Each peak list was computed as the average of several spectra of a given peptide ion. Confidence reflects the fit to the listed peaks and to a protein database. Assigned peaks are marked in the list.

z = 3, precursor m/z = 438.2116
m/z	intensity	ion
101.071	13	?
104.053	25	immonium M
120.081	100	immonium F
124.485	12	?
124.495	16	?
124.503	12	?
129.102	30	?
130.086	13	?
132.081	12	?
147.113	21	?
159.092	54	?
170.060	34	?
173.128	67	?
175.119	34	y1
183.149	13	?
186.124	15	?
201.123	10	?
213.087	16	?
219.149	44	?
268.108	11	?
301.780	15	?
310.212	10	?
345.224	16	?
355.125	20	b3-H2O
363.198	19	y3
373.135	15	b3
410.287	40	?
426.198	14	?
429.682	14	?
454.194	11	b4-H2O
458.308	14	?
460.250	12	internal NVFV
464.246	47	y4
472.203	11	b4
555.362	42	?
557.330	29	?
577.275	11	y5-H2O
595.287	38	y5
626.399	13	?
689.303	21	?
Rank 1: EENVFVMTTSR [99%]
Modified residues: none | Chemical formula: C55H89N15O20S | Calculated mass: 1311.6129 Da | Matched intensity: 36% | Cleavages seen: 6 of 10 | Organism: Escherichia coli | Order not fixed by the main ion series: E1-N3, F5-V6, T9-S10

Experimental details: The origin of the sample is Escherichia coli. Fragmented by HCD.